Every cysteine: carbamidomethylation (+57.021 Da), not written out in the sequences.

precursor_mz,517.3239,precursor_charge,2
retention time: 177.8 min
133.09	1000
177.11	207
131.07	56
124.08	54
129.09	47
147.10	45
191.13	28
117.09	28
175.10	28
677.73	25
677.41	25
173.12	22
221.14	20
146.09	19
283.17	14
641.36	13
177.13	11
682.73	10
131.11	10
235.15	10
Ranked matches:
  YSKIKGIPK - 60%
  another sequence or form - 40%
Fragment ions:
677.41: b_6

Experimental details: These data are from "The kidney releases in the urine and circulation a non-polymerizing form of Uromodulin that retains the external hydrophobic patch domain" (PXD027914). This one is from Homo sapiens. Sample conditions: material: urine; method: Orbitrap Exploris 480, FAIMS 3 compensation voltages, 180 min gradient. The peptides come from proteins digested with trypsin. Fragmentation | HCD.